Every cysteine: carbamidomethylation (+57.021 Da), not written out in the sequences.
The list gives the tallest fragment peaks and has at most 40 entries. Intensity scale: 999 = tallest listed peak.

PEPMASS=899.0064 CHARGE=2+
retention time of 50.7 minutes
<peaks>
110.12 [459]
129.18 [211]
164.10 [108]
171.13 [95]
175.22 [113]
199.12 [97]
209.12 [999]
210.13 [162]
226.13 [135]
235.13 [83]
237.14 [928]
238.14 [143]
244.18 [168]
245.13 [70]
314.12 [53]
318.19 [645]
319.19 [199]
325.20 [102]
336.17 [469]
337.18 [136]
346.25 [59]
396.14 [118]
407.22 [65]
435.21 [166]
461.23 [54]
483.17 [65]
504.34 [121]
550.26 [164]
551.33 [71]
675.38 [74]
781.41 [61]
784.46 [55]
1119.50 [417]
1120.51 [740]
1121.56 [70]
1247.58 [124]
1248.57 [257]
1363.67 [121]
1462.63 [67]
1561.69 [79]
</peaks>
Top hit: HVVVDKPFTVTLSQAR 99%
Modifications: none
Chemical formula: C81H133N23O23
Monoisotopic mass: 1795.9945 Da
Share of listed intensity explained: 52%
Bonds covered: 8 of 15
Assignments: 175.22 y1+, 209.12 a2+, 237.14 b2+, 318.19 b3-H2O+, 336.17 b3+, 407.22 a4+, 435.21 b4+, 461.23 y4+, 550.26 b5+, 551.33 b5+ isotope, 675.38 y6+, 781.41 y14++, 1119.50 y10+, 1247.58 y11+

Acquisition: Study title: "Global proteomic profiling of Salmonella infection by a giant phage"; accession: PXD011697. The sample is from Salmonella phage SPN3US. Sample details: material: cells; medium: M9CA medium with glucose. The proteins had been digested by trypsin. The instrument used was Orbitrap Fusion Lumos. The fragment scans are low resolution (about ±0.5 m/z).